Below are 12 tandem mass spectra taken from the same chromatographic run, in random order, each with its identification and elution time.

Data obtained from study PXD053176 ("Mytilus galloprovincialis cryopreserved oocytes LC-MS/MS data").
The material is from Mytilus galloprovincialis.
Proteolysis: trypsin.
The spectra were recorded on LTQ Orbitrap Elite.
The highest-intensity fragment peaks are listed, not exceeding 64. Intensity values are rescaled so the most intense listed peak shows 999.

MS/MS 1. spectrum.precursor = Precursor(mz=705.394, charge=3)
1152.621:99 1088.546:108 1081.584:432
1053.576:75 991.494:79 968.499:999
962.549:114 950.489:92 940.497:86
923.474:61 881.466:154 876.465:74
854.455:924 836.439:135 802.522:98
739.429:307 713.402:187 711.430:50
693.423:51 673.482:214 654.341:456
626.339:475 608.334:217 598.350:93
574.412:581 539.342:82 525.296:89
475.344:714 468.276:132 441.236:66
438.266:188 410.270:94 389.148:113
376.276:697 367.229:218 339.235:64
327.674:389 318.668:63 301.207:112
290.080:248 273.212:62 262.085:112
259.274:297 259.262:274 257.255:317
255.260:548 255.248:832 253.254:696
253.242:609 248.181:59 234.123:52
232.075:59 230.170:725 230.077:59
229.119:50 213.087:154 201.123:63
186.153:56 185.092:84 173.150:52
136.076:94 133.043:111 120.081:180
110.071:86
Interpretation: [TMT6plex]-HTGTIDNLAC[Carbamidomethyl]EVVVK[TMT6plex], probability 99%
Ion assignments: 110.071 -> imm(H), 133.043 -> imm(C(cam)), 201.123 -> int ID-CO, 229.119 -> int ID, 230.077 -> int DN, 230.170 -> cleaved tag, 232.075 -> int AC[Carbamidomethyl], 262.085 -> int C[Carbamidomethyl]E-CO, 290.080 -> int C[Carbamidomethyl]E, 339.235 -> a1, 367.229 -> b1, 376.276 -> y1, 389.148 -> int C[Carbamidomethyl]EV, 468.276 -> b2, 475.344 -> y2, 525.296 -> b3, 574.412 -> y3, 598.350 -> a4, 608.334 -> b4-H2O, 626.339 -> b4, 673.482 -> y4, 711.430 -> a5, 739.429 -> b5, 802.522 -> y5, 836.439 -> b6-H2O, 854.455 -> b6, 940.497 -> a7, 950.489 -> b7-H2O, 962.549 -> y6, 968.499 -> b7, 1081.584 -> b8, 1152.621 -> b9
Recorded at 111.7 min

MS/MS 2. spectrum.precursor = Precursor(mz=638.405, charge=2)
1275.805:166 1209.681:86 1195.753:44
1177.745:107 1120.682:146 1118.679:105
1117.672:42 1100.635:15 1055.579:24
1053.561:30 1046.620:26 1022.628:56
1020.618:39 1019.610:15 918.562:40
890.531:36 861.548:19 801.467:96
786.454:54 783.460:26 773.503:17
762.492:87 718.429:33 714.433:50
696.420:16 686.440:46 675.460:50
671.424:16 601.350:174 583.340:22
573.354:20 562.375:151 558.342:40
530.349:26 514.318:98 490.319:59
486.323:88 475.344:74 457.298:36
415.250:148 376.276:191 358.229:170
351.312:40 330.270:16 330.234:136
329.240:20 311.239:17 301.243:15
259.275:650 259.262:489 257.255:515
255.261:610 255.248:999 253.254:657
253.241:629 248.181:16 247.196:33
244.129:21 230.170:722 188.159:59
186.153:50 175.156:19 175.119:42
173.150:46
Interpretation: [TMT6plex]-QGVSISVK[TMT6plex], probability 99%
Ion assignments: 230.170 -> cleaved tag, 330.234 -> a1, 358.229 -> b1, 376.276 -> y1, 415.250 -> b2, 475.344 -> y2, 486.323 -> a3, 514.318 -> b3, 562.375 -> y3, 573.354 -> a4, 583.340 -> b4-H2O, 601.350 -> b4, 675.460 -> y4, 686.440 -> a5, 696.420 -> b5-H2O, 714.433 -> b5, 762.492 -> y5, 783.460 -> b6-H2O, 801.467 -> b6, 1275.805 -> p
Recorded at 90.1 min

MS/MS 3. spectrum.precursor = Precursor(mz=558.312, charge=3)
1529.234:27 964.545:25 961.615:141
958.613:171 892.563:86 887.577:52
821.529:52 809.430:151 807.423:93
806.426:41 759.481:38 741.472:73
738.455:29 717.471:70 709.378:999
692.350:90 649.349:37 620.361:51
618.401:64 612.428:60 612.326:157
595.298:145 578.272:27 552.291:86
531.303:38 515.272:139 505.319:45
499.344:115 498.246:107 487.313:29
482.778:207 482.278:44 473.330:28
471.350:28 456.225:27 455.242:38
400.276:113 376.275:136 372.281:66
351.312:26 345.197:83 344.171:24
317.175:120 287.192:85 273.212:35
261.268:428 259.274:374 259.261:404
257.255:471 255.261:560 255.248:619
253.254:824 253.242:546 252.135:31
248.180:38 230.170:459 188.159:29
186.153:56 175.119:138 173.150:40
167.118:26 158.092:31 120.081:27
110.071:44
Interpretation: [TMT6plex]-DK[TMT6plex]FDPPPGWR, probability 99%
Ion assignments: 120.081 -> imm(F), 158.092 -> y1-NH3, 175.119 -> y1, 230.170 -> cleaved tag, 252.135 -> int PPG, 344.171 -> y2-NH3, 345.197 -> b1, 482.778 -> b4^2+, 498.246 -> y4-NH3, 515.272 -> y4, 531.303 -> b5^2+, 595.298 -> y5-NH3, 612.326 -> y5, 620.361 -> int K[TMT6plex]FD, 692.350 -> y6-NH3, 709.378 -> y6, 821.529 -> a3, 964.545 -> b4
Recorded at 101.4 min

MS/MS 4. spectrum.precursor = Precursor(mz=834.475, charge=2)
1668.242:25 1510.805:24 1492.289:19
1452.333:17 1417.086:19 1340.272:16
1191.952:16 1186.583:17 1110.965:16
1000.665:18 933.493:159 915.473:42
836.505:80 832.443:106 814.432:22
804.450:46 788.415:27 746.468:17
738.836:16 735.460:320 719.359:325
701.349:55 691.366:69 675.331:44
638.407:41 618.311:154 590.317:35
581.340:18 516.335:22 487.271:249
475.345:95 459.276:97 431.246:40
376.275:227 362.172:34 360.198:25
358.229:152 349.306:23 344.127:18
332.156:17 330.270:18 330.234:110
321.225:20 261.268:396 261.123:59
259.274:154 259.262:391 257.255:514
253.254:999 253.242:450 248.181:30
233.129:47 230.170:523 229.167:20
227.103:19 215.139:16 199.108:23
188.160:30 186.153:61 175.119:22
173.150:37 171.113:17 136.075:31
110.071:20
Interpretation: [TMT6plex]-QEMTITPYVK[TMT6plex], probability 99%
Ion assignments: 136.075 -> imm(Y), 230.170 -> cleaved tag, 330.234 -> a1, 358.229 -> b1, 362.172 -> int TPY, 376.275 -> y1, 459.276 -> a2, 475.345 -> y2, 487.271 -> b2, 590.317 -> a3, 618.311 -> b3, 638.407 -> y3, 691.366 -> a4, 701.349 -> b4-H2O, 719.359 -> b4, 735.460 -> y4, 804.450 -> a5, 814.432 -> b5-H2O, 832.443 -> b5, 836.505 -> y5, 915.473 -> b6-H2O, 933.493 -> b6
Recorded at 115.4 min

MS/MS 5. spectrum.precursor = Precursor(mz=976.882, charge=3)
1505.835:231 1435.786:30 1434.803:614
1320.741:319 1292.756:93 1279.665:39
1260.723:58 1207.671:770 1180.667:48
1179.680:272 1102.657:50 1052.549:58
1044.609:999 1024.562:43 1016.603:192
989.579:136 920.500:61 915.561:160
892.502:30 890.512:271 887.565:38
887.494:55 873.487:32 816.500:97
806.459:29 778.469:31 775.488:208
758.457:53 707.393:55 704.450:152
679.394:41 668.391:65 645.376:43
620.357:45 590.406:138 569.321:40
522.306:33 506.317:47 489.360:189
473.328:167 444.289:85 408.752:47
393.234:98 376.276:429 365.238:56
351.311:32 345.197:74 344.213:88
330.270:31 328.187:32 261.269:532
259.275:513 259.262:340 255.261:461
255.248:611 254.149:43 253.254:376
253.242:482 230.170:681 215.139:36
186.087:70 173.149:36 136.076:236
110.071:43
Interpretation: [TMT6plex]-DK[TMT6plex]NVEYINAYGTLVDANTIK[TMT6plex], probability 99%
Ion assignments: 136.076 -> imm(Y), 186.087 -> int NA, 215.139 -> int TL, 230.170 -> cleaved tag, 328.187 -> int LVD, 344.213 -> y4-NH3^2+, 345.197 -> b1, 376.276 -> y1, 408.752 -> b3^2+, 489.360 -> y2, 590.406 -> y3, 704.450 -> y4, 758.457 -> y5-NH3, 775.488 -> y5, 816.500 -> b3, 873.487 -> y6-NH3, 887.565 -> a4, 890.512 -> y6, 915.561 -> b4, 989.579 -> y7, 1044.609 -> b5, 1102.657 -> y8, 1179.680 -> a6, 1207.671 -> b6, 1260.723 -> y10, 1434.803 -> b8, 1505.835 -> b9
Recorded at 137.7 min

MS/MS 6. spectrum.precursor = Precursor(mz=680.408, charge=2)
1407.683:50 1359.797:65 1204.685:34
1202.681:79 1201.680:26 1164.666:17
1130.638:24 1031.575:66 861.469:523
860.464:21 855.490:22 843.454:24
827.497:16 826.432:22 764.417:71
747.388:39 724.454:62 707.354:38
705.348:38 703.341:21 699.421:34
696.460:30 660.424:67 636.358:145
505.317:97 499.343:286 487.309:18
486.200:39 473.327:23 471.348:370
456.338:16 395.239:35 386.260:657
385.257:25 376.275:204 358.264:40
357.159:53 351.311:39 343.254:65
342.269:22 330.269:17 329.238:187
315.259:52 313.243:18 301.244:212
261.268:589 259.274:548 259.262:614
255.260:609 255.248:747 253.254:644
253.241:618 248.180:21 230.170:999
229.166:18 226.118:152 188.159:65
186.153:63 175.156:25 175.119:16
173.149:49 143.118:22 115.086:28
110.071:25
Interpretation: [TMT6plex]-VGIPQMEK[TMT6plex], probability 99%
Ion assignments: 230.170 -> cleaved tag, 301.244 -> a1, 329.238 -> b1, 357.159 -> int PQM, 358.264 -> a2, 376.275 -> y1, 386.260 -> b2, 471.348 -> a3, 486.200 -> int PQME, 487.309 -> y2-H2O, 499.343 -> b3, 505.317 -> y2, 636.358 -> y3, 696.460 -> a5, 724.454 -> b5, 747.388 -> y4-NH3, 764.417 -> y4, 827.497 -> a6, 843.454 -> y5-H2O, 855.490 -> b6, 861.469 -> y5, 1031.575 -> y7, 1359.797 -> p
Recorded at 107.9 min

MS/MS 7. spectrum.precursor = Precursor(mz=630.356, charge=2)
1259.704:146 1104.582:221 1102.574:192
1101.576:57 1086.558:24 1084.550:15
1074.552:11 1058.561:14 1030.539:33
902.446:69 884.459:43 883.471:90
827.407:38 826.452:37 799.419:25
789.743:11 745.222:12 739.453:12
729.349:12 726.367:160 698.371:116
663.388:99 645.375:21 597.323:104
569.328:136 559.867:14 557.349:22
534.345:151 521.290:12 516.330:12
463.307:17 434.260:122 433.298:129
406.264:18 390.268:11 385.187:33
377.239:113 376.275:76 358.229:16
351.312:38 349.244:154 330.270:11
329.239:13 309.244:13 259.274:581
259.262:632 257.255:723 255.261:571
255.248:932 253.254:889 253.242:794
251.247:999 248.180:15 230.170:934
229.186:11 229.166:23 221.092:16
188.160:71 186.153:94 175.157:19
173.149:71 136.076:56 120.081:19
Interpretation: [TMT6plex]-FGYETGK[TMT6plex], probability 99%
Ion assignments: 120.081 -> imm(F), 136.076 -> imm(Y), 230.170 -> cleaved tag, 349.244 -> a1, 376.275 -> y1, 377.239 -> b1, 406.264 -> a2, 433.298 -> y2, 434.260 -> b2, 516.330 -> y3-H2O, 534.345 -> y3, 569.328 -> a3, 597.323 -> b3, 645.375 -> y4-H2O, 663.388 -> y4, 698.371 -> a4, 726.367 -> b4, 799.419 -> a5, 826.452 -> y5, 827.407 -> b5, 883.471 -> y6, 1259.704 -> p
Recorded at 91.6 min

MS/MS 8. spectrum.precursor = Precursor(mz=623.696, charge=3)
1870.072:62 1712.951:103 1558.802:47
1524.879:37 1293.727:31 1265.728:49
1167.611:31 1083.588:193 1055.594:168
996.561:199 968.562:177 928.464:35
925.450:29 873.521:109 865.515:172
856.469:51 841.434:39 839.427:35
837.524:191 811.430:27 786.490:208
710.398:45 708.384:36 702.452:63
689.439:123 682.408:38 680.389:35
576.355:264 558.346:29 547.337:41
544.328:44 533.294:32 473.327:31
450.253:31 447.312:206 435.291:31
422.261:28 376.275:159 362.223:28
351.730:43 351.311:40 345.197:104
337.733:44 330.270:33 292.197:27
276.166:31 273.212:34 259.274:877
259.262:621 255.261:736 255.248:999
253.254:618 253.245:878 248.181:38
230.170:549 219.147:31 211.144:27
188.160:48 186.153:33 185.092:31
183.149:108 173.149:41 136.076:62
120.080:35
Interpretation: [TMT6plex]-DK[TMT6plex]YMSPIEAK[TMT6plex], probability 99%
Ion assignments: 136.076 -> imm(Y), 230.170 -> cleaved tag, 345.197 -> b1, 351.730 -> b2^2+, 376.275 -> y1, 447.312 -> y2, 533.294 -> b5-H2O^2+, 558.346 -> y3-H2O, 576.355 -> y3, 689.439 -> y4, 702.452 -> b2, 786.490 -> y5, 837.524 -> a3, 865.515 -> b3, 873.521 -> y6, 968.562 -> a4, 996.561 -> b4, 1055.594 -> a5, 1083.588 -> b5, 1265.728 -> a7, 1293.727 -> b7, 1524.879 -> y9
Recorded at 96.9 min

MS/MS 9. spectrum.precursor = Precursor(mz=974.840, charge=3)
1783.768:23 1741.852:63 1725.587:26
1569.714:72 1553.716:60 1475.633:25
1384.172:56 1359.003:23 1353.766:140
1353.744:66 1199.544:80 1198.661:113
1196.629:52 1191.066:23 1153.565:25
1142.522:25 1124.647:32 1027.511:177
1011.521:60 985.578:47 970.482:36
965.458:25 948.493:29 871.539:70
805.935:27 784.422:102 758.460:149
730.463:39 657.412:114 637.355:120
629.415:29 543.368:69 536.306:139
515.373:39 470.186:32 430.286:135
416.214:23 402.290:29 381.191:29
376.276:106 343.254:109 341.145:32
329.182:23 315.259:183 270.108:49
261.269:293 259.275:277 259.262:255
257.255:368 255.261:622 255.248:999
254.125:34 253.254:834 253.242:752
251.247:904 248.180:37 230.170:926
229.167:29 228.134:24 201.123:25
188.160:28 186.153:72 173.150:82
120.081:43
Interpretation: [TMT6plex]-ISLNTINRPDGAEIGDGGEFTC[Carbamidomethyl]K[TMT6plex], probability 99%
Ion assignments: 120.081 -> imm(F), 230.170 -> cleaved tag, 270.108 -> int PDG, 315.259 -> a1, 329.182 -> int LNT, 341.145 -> int PDGA, 343.254 -> b1, 376.276 -> y1, 402.290 -> a2, 416.214 -> int SLNT, 430.286 -> b2, 470.186 -> int PDGAE, 515.373 -> a3, 536.306 -> y2, 543.368 -> b3, 629.415 -> a4, 637.355 -> y3, 657.412 -> b4, 730.463 -> a5, 758.460 -> b5, 784.422 -> y4, 805.935 -> b13^2+, 871.539 -> b6, 948.493 -> b16^2+, 970.482 -> y6, 985.578 -> b7, 1027.511 -> y7, 1124.647 -> b8-NH3, 1142.522 -> y8, 1199.544 -> y9, 1353.766 -> b10
Recorded at 127.3 min

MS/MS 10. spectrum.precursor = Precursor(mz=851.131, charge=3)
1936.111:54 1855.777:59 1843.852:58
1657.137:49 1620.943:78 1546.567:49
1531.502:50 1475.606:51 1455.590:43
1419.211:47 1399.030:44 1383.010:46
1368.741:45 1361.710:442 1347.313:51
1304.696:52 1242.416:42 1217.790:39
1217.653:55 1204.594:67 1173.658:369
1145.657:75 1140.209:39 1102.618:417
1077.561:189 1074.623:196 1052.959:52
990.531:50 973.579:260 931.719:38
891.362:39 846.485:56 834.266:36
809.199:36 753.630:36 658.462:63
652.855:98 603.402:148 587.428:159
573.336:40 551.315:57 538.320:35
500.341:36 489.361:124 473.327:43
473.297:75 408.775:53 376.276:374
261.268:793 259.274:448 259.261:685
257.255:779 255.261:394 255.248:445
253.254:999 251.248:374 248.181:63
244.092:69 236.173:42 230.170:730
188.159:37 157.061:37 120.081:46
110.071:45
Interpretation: [TMT6plex]-K[TMT6plex]AWEEAMGISGSNENIK[TMT6plex], probability 99%
Ion assignments: 230.170 -> cleaved tag, 376.276 -> y1, 489.361 -> y2, 587.428 -> b1, 603.402 -> y3, 652.855 -> b7^2+, 658.462 -> b2, 846.485 -> y5, 973.579 -> b4, 990.531 -> y7, 1074.623 -> a5, 1077.561 -> y8, 1102.618 -> b5, 1173.658 -> b6, 1304.696 -> b7, 1361.710 -> b8
Recorded at 120.0 min

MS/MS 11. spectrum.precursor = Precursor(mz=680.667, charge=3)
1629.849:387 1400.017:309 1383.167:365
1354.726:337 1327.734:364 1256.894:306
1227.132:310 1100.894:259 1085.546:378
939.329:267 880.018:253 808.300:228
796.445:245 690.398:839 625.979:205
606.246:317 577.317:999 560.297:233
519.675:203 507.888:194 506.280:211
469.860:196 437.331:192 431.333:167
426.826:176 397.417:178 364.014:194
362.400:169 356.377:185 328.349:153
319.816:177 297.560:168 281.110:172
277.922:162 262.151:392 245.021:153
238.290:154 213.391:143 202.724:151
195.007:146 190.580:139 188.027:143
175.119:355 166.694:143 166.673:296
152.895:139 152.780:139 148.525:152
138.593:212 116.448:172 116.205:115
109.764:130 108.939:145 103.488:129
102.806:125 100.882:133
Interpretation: [TMT6plex]-FEALLQGLMSDDNDSR, probability 99%
Ion assignments: 175.119 -> y1, 262.151 -> y2, 506.280 -> b2, 577.317 -> b3, 606.246 -> y5, 690.398 -> b4, 808.300 -> y7
Recorded at 191.2 min

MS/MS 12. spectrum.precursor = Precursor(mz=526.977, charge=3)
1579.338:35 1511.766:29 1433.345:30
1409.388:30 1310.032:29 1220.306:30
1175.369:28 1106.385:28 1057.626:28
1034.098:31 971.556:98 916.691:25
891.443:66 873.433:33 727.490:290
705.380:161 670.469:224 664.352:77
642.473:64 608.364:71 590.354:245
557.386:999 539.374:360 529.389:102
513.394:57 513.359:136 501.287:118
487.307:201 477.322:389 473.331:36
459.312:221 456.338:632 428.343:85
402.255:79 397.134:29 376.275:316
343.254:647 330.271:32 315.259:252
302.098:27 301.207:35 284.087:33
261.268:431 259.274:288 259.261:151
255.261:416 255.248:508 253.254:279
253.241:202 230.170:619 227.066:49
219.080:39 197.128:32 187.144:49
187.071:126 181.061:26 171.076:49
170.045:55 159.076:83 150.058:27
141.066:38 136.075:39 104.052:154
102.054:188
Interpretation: [TMT6plex]-LITLGEDMTK[TMT6plex], probability 99%
Ion assignments: 102.054 -> imm(E), 104.052 -> imm(M), 159.076 -> int GE-CO, 187.071 -> int GE, 230.170 -> cleaved tag, 284.087 -> int GED-H2O, 302.098 -> int GED, 315.259 -> a1, 343.254 -> b1, 376.275 -> y1, 428.343 -> a2, 456.338 -> b2, 459.312 -> y2-H2O, 477.322 -> y2, 529.389 -> a3, 539.374 -> b3-H2O, 557.386 -> b3, 590.354 -> y3-H2O, 608.364 -> y3, 642.473 -> a4, 670.469 -> b4, 705.380 -> y4-H2O, 727.490 -> b5, 891.443 -> y6-H2O, 971.556 -> b7
Recorded at 138.8 min